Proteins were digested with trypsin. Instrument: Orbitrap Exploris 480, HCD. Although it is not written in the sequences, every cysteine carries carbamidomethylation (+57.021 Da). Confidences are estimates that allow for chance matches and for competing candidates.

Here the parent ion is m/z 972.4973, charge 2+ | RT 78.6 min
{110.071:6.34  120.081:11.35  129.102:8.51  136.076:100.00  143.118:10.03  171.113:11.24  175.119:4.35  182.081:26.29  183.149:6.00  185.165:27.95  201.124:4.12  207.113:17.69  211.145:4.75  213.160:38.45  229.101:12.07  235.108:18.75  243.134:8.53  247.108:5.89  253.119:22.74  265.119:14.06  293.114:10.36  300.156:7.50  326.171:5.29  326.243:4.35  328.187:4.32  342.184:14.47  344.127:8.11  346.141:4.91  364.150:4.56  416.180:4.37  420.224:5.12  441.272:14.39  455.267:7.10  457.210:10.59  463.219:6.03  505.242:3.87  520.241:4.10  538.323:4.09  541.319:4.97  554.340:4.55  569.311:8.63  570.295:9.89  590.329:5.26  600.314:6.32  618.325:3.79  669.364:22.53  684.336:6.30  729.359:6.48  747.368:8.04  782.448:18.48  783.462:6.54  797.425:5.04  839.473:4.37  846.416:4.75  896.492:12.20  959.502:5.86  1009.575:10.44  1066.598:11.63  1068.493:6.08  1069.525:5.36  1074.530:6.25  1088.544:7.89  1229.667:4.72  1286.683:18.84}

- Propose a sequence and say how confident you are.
  IVIDPMIGGLGYGIEYAY - 99%

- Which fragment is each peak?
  [(136.076, "Imm-Y"), (143.118, "IG-CO internal"), (171.113, "IG internal"), (182.081, "y1+"), (185.165, "a2+"), (213.160, "b2+"), (229.101, "PM internal"), (235.108, "y2-H2O+"), (243.134, "IE internal"), (253.119, "y2+"), (265.119, "EY-CO internal"), (293.114, "EY internal"), (300.156, "GIE internal"), (326.171, "IDP internal"), (326.243, "b3+"), (328.187, "VID internal"), (342.184, "PMI internal"), (344.127, "DPM internal"), (346.141, "EYA-H2O internal"), (364.150, "EYA internal"), (416.180, "y3+"), (441.272, "b4+"), (457.210, "IDPM internal"), (463.219, "YGIE internal"), (538.323, "b5+"), (569.311, "PMIGGL internal"), (669.364, "b6+"), (782.448, "b7+"), (839.473, "b8+"), (896.492, "b9+"), (1009.575, "b10+"), (1066.598, "b11+"), (1229.667, "b12+"), (1286.683, "b13+")]